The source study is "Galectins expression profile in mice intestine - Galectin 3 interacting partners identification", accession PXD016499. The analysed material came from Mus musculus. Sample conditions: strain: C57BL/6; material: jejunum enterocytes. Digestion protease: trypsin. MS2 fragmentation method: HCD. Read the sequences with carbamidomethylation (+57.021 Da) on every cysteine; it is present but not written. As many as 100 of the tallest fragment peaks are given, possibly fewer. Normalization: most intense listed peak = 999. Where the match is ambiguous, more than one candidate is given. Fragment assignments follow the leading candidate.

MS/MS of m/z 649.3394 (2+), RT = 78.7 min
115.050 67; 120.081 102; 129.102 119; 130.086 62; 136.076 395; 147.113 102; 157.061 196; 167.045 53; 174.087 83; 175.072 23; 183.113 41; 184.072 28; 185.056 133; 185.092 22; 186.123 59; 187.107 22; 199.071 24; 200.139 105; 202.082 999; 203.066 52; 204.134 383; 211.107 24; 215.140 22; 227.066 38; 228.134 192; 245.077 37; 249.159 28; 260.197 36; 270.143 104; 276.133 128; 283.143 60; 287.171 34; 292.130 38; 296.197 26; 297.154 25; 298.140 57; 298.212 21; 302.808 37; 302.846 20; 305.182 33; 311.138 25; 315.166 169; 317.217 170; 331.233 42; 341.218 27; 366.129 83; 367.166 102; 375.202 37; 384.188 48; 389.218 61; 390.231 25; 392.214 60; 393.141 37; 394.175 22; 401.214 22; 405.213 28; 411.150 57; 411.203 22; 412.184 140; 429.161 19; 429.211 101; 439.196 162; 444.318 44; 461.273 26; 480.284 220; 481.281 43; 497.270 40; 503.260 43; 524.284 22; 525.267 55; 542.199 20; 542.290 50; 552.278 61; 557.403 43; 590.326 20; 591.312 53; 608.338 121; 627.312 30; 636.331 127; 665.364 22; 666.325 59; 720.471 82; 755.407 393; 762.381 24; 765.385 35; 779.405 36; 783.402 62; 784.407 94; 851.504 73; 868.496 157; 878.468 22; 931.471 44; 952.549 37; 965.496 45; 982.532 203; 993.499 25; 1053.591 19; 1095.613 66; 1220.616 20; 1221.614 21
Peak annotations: y1 +K (147.113); y2 +L (260.197); y3 +A (331.233); y4 +L (444.318); y5 +L (557.403); y6 +Y (720.471); y7 +M (851.504); y8 +T (952.549); y9 +T (1053.591); b2 +ED (245.077); y1-H2O (129.102); y1-NH3 (130.086); b2-H2O (227.066); b4-H2O (429.161); immonium Y (136.076)
Peptide: EDTTMYLLALK
Conf.: fairly confident, 90%
Other candidates: -
PTMs: none
Monoisotopic mass: 1296.6635 Da
Precursor mass error: +0.5 ppm
Cleavages seen: 9 of 10
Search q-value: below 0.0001
From protein: Microsomal triglyceride transfer protein large subunit (Mttp, O08601)
Protein positions: 468-478
Organism: Mus musculus
Order taken from the database: E1-D2
Probably mixed in: SNLNIFQYIGK, 2+, precursor 648.85. Ions: b2 (202.082); y2 (204.134); b3 (315.166); y3 (317.217); b4 (429.211); y4 (480.284); b5 (542.290); y5 (608.338); y6 (755.407); y7 (868.496); y8 (982.532); y9 (1095.613)